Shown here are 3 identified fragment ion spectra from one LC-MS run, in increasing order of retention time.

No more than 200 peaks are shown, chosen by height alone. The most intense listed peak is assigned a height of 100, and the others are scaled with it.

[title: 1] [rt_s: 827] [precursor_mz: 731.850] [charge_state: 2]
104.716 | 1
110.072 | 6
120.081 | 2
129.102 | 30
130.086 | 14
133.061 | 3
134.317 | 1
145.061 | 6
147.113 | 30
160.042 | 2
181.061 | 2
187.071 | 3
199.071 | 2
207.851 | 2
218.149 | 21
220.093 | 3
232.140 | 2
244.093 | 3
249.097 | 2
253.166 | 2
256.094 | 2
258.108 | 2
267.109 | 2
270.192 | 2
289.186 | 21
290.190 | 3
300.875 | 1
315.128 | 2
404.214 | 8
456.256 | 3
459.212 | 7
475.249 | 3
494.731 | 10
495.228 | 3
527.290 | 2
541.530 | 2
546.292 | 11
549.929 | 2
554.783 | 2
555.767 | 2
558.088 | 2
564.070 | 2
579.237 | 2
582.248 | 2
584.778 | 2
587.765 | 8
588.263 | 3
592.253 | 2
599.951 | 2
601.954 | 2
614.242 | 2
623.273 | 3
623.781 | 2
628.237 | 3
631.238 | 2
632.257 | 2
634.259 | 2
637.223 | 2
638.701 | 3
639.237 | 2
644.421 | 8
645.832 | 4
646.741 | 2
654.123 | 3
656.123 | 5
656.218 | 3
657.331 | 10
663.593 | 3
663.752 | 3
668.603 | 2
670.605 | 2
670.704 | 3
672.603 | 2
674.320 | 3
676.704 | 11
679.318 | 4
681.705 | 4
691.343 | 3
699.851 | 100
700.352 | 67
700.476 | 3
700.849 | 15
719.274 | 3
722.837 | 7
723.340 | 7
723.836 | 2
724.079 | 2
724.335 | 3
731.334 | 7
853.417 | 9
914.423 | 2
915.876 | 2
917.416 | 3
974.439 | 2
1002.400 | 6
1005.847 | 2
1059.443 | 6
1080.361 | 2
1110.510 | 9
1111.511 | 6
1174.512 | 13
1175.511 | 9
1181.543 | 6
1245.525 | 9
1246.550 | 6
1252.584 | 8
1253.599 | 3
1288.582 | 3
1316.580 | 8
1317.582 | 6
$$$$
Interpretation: LRGEAM(ox)QDAADAAK
Assignment confidence: very high, 99%
Identified fragments: y1-H2O at 129.102; y1-NH3 at 130.086; y1 at 147.113; y2 at 218.149; b2-NH3 at 253.166; internal-GEA at 258.108; b2 at 270.192; y3 at 289.186; y3 iso1 at 290.190; internal-QDA at 315.128; y4 at 404.214; b4 at 456.256; b8^2+ at 459.212; y5 at 475.249; b9^2+ at 494.731; b9^2+ iso1 at 495.228; b5 at 527.290; y6 at 546.292; b11-NH3^2+ at 579.237; b11^2+ at 587.765; b11^2+ iso1 at 588.263; b12^2+ at 623.273; b6 at 674.320; parent-CH4SO^2+ at 699.851; parent-CH4SO^2+ iso1 at 700.352; parent-CH4SO^2+ iso2 at 700.849; parent-H2O^2+ at 722.837; parent-NH3^2+ at 723.340; parent-NH3^2+ iso1 at 723.836; parent-NH3^2+ iso2 at 724.335; b8-CH4SO at 853.417; b8 at 917.416; b11-CH4SO at 1110.510; b11-CH4SO iso1 at 1111.511; b11 at 1174.512; b11 iso1 at 1175.511; b13-CH4SO at 1252.584; b13 at 1316.580; b13 iso1 at 1317.582

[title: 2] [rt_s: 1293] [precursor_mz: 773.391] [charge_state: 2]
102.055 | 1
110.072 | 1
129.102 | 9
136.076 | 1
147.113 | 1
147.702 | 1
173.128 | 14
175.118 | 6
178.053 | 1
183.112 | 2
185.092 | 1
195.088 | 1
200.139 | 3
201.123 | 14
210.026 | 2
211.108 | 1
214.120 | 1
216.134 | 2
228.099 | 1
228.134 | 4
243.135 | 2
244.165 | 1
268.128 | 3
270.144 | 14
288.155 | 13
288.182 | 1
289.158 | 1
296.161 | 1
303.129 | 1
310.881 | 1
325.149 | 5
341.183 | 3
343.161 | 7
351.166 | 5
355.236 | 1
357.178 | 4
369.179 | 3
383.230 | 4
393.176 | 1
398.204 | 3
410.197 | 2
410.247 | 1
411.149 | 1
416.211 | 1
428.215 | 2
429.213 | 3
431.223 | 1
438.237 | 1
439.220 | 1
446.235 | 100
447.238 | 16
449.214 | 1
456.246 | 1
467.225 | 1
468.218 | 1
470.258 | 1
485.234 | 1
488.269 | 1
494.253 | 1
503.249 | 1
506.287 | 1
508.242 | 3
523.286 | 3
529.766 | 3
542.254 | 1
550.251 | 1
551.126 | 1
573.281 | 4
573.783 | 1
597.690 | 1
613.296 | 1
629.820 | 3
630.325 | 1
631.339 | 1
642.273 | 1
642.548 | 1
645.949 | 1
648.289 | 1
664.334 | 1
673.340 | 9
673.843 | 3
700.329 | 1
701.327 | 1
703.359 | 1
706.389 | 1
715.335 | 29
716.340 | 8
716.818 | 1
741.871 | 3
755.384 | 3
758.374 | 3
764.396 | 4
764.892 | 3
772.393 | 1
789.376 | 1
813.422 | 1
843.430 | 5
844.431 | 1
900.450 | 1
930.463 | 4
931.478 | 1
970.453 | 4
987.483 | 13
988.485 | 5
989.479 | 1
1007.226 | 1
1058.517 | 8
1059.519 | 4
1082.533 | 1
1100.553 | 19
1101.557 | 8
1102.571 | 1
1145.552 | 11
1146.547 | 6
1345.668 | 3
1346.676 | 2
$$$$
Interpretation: SLSLSAGSKPGDPSSR
Assignment confidence: high, 90%
Identified fragments: a2 at 173.128; y1 at 175.118; b2-H2O at 183.112; internal-PS at 185.092; b2 at 201.123; internal-SK at 216.134; b3-H2O at 270.144; b3 at 288.155; b3 iso1 at 289.158; internal-SAGS at 303.129; b4-H2O at 383.230; internal-KPGD at 398.204; y4-NH3 at 429.213; y4 at 446.235; y4 iso1 at 447.238; b10-NH3^2+ at 456.246; b5-H2O at 470.258; b5 at 488.269; y11^2+ at 529.766; y12^2+ at 573.281; y12^2+ iso1 at 573.783; y13^2+ at 629.820; y13^2+ iso1 at 630.325; y14-H2O^2+ at 664.334; y14^2+ at 673.340; y14^2+ iso1 at 673.843; b8 at 703.359; y7 at 715.335; y7 iso1 at 716.340; parent-H2O^2+ at 764.396; parent-H2O^2+ iso1 at 764.892; y8 at 843.430; y8 iso1 at 844.431; y9 at 930.463; y10-NH3 at 970.453; y10 at 987.483; y10 iso1 at 988.485; y11 at 1058.517; y11 iso1 at 1059.519; b12 at 1100.553; b12 iso1 at 1101.557; y12 at 1145.552; y12 iso1 at 1146.547; y14 at 1345.668; y14 iso1 at 1346.676

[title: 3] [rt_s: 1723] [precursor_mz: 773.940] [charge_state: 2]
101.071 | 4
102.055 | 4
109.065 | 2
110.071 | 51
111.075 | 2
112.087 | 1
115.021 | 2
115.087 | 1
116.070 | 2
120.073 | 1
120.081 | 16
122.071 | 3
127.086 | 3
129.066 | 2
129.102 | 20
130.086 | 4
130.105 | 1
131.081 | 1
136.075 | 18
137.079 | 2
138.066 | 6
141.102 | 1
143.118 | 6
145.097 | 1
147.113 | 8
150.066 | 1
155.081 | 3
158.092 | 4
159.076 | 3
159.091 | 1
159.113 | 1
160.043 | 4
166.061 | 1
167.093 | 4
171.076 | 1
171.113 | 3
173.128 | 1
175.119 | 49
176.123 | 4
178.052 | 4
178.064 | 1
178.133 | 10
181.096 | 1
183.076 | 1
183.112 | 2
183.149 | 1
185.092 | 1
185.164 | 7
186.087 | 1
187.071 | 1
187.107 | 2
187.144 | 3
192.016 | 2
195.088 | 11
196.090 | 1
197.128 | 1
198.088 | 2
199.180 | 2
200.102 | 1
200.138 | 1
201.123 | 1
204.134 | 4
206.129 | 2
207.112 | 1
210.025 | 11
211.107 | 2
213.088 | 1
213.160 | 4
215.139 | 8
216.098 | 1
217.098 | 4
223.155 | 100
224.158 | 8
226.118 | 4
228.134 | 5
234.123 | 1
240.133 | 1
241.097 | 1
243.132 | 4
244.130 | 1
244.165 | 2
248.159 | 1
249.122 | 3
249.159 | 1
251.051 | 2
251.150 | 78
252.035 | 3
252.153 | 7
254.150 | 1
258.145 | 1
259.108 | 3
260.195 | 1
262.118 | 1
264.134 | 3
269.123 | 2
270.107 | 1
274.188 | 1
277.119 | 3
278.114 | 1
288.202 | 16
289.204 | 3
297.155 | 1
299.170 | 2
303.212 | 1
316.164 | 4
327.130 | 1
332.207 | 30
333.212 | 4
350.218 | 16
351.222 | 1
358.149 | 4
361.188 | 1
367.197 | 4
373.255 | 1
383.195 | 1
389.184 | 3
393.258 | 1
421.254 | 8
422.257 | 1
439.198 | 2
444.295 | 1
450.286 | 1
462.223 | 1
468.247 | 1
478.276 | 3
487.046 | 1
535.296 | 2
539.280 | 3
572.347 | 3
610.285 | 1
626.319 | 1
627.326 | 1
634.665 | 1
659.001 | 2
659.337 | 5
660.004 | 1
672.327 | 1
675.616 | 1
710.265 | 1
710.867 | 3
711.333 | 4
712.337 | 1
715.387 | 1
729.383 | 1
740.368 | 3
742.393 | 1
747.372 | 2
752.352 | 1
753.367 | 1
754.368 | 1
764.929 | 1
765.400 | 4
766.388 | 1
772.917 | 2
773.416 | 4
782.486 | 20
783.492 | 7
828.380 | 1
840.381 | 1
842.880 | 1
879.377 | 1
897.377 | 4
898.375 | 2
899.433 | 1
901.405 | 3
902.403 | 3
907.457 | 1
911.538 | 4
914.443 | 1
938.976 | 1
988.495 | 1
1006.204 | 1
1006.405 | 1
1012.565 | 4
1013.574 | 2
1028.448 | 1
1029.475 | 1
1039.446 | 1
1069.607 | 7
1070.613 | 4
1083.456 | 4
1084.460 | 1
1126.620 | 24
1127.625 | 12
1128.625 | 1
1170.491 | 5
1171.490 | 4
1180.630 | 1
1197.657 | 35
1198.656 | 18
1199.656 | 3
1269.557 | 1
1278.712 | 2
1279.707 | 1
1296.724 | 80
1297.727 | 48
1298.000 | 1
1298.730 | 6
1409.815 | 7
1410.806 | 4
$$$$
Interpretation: HIVAGGTEPLGAAVVR
Assignment confidence: very high, 99%
Identified fragments: internal-AG-CO at 101.071; imm(E) at 102.055; imm(H) at 110.071; imm(H) iso1 at 111.075; imm(R-NH3) at 112.087; internal-AG at 129.066; internal-GT-CO at 131.081; internal-VA-CO at 143.118; y1-NH3 at 158.092; internal-GT at 159.076; internal-VA at 171.113; y1 at 175.119; y1 iso1 at 176.123; internal-IV-CO at 185.164; internal-AGG at 186.087; internal-GGT-H2O at 198.088; internal-GAA at 200.102; internal-IV at 213.160; internal-GGT at 216.098; a2 at 223.155; a2 iso1 at 224.158; internal-VAG at 228.134; b2 at 251.150; b2 iso1 at 252.153; y2 at 274.188; internal-GAAV at 299.170; b3-H2O at 332.207; b3-H2O iso1 at 333.212; b3 at 350.218; b3 iso1 at 351.222; y3 at 373.255; b8^2+ at 383.195; a4 at 393.258; b4 at 421.254; b4 iso1 at 422.257; y4 at 444.295; b5 at 478.276; b6 at 535.296; y6 at 572.347; b8-H2O at 747.372; parent-H2O^2+ at 764.929; y8 at 782.486; y8 iso1 at 783.492; y9 at 911.538; y10 at 1012.565; y10 iso1 at 1013.574; y11 at 1069.607; y11 iso1 at 1070.613; y12 at 1126.620; y12 iso1 at 1127.625; y12 iso2 at 1128.625; y13-NH3 at 1180.630; y13 at 1197.657; y13 iso1 at 1198.656; y13 iso2 at 1199.656; y14-H2O at 1278.712; y14-H2O iso1 at 1279.707; y14 at 1296.724; y14 iso1 at 1297.727; y14 iso2 at 1298.730; y15 at 1409.815

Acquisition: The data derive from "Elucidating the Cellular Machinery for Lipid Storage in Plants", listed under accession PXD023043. The material is from Nicotiana benthamiana. The study searches for proteins that interact with lipid droplet biogenesis factors in plants. GFP-tagged Arabidopsis LDIP and SEIPIN1 (with or without co-expressed LEC2) or free GFP were transiently expressed in Nicotiana benthamiana leaves and captured on GFP-Trap beads, and co-purified proteins were identified by mass spectrometry. Sample conditions: material: leaf GFP affinity capture eluate; extract: GFP-Trap pull-down, in-gel trypsin digest. The digesting enzyme was trypsin. Spectrometer: Q Exactive.